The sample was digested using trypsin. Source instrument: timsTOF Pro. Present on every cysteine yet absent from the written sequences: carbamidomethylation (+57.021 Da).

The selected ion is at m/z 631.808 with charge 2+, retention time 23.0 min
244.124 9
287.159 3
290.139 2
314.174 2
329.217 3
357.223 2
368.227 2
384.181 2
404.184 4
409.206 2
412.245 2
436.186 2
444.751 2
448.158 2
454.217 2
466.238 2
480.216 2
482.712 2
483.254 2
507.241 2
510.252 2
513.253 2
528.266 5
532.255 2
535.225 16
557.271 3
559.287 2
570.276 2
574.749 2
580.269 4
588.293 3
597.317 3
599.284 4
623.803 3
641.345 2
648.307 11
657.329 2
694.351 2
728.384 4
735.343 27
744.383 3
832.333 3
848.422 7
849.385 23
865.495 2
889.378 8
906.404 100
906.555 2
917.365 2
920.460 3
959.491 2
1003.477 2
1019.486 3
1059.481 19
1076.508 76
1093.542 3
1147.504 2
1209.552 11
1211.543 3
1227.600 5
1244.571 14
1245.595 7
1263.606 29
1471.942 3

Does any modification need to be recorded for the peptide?
Modifications to report: none.

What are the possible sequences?
SVGLGNSLMNDR
How sure: firm, 99%

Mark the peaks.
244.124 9 b(3)
287.159 3 ?
290.139 2 y(2)
314.174 2 ?
329.217 3 ?
357.223 2 ?
368.227 2 ?
384.181 2 ?
404.184 4 y(3)
409.206 2 ?
412.245 2 ?
436.186 2 ?
444.751 2 ?
448.158 2 ?
454.217 2 ?
466.238 2 ?
480.216 2 ?
482.712 2 ?
483.254 2 ?
507.241 2 ?
510.252 2 y(9)^2
513.253 2 ?
528.266 5 b(6)
532.255 2 ?
535.225 16 y(4)
557.271 3 ?
559.287 2 ?
570.276 2 ?
574.749 2 ?
580.269 4 ?
588.293 3 y(11)^2
597.317 3 ?
599.284 4 ?
623.803 3 ?
641.345 2 ?
648.307 11 y(5)
657.329 2 ?
694.351 2 ?
728.384 4 b(8)
735.343 27 y(6)
744.383 3 ?
832.333 3 ?
848.422 7 ?
849.385 23 y(7)
865.495 2 ?
889.378 8 y(8)-NH3
906.404 100 y(8)
906.555 2 ?
917.365 2 ?
920.460 3 ?
959.491 2 ?
1003.477 2 ?
1019.486 3 y(9)
1059.481 19 y(10)-NH3
1076.508 76 y(10)
1093.542 3 ?
1147.504 2 ?
1209.552 11 ?
1211.543 3 ?
1227.600 5 ?
1244.571 14 ?
1245.595 7 ?
1263.606 29 ?
1471.942 3 ?

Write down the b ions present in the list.
b3, b6 and b8.

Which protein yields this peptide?
CP-type G domain-containing protein (PDIGIT_LOCUS6277, A0A9W4UD93), residues 9 to 20.

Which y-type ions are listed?
y2, y3, y4, y5, y6, y7, y8, y9, y10 and y11.